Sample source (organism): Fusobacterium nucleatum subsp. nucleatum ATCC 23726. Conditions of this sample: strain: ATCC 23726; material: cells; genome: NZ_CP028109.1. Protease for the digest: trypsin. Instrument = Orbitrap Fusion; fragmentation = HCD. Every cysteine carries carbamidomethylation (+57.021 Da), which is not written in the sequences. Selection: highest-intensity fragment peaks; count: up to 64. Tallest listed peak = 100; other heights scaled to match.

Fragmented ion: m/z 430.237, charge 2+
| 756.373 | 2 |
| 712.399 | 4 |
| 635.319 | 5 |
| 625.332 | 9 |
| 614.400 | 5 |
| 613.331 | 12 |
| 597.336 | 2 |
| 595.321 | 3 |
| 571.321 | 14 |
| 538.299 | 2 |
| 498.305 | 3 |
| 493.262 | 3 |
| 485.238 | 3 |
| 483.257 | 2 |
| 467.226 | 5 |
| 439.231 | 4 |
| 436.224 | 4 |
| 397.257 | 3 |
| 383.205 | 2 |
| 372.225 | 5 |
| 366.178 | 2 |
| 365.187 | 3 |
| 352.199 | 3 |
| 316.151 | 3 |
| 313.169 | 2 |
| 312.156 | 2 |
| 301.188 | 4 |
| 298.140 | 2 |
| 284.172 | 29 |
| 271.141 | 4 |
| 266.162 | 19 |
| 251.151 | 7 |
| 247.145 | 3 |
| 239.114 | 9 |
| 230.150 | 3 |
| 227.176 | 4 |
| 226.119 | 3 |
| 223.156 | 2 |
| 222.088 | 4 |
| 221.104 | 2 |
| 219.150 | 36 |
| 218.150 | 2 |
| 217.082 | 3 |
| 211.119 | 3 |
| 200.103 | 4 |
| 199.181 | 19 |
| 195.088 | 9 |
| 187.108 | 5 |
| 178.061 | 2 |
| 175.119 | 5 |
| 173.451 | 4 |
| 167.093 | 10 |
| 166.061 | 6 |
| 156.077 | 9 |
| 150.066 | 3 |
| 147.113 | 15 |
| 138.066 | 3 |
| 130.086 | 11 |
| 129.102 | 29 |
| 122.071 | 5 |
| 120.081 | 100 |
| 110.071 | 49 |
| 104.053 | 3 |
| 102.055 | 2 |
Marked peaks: 147.113: y1 +K, 284.172: y2 +H, 397.257: y3 +I, 498.305: y4 +T, 613.331: y5 +D, 712.399: y6 +V, 247.145: b2 +FV, 129.102: y1-H2O, 130.086: y1-NH3, 266.162: y2-H2O, 595.321: y5-H2O, 219.150: a2, 217.082: int DT, 223.156: int IH-CO, 251.151: int IH, 298.140: int VDT-H2O, 316.151: int VDT, 352.199: int TIH, 467.226: int DTIH, 110.071: immonium H, 120.081: immonium F
Ranked matches:
1. FVDTIHK: very strong, 99%
Modified residues: none; Cleavages seen: 6 of 6; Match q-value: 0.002; Taxon: Fusobacterium nucleatum; Precursor neutral mass: 858.459 Da; Order not shown by the fragments: none